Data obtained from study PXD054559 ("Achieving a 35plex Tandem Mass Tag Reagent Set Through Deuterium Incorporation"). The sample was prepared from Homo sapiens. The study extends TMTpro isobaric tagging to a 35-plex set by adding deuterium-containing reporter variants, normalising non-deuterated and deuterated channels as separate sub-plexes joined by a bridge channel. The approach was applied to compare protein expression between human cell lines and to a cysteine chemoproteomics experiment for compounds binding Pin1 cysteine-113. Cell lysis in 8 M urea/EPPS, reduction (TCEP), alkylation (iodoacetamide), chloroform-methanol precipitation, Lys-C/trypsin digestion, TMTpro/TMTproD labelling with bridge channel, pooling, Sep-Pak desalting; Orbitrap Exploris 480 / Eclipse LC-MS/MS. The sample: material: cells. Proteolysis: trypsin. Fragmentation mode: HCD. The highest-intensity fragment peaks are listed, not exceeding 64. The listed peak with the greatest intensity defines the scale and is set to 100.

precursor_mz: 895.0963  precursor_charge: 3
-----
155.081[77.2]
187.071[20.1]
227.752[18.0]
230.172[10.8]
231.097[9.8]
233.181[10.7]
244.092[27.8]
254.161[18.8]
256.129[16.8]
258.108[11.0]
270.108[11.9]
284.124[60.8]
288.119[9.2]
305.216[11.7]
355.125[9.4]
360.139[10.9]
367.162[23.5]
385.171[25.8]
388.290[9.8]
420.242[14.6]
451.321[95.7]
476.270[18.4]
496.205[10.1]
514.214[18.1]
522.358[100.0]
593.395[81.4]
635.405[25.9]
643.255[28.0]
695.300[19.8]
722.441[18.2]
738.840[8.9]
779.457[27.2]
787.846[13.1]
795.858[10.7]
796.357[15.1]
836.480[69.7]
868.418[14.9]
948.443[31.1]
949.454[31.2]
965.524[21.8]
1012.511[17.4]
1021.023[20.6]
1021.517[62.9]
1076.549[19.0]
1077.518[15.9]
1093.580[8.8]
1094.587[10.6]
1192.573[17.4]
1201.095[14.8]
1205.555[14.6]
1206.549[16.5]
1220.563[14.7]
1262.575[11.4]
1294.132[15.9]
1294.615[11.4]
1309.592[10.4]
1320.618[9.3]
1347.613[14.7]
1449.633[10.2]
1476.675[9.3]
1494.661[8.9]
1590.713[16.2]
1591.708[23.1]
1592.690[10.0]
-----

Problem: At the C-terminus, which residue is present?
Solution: That is lysine (K).

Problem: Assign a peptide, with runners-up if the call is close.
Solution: PGETEEPRPPEQQDQEGGEAAK(tmtpro)
ID confidence: near certain, 99%

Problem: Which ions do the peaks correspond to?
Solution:
b2	155.081
internal GE	187.071
internal ET	231.097
internal QD	244.092
internal PR	254.161
a3	256.129
internal EQ	258.108
internal GET-H2O	270.108
b3	284.124
internal GET	288.119
tag ion	305.216
internal ETE	360.139
b4-H2O	367.162
b4	385.171
y1	451.321
b5-H2O	496.205
b5	514.214
y2	522.358
y3	593.395
b6	643.255
internal PPEQQD	695.300
y4	722.441
y5	779.457
b14^2	795.858
b14^2 isotope	796.357
y6	836.480
y7	965.524
y16-NH3^2	1012.511
y16^2	1021.023
y8-NH3	1076.549
y8	1093.580
y8 isotope	1094.587
b12	1347.613
b14	1590.713
b14 isotope	1591.708

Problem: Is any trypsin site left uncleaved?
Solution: None were missed.

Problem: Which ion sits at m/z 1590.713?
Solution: At m/z 1590.713 the ion is b14, which denotes the first 14 residues (PGETEEPRPPEQQD), charge 1+.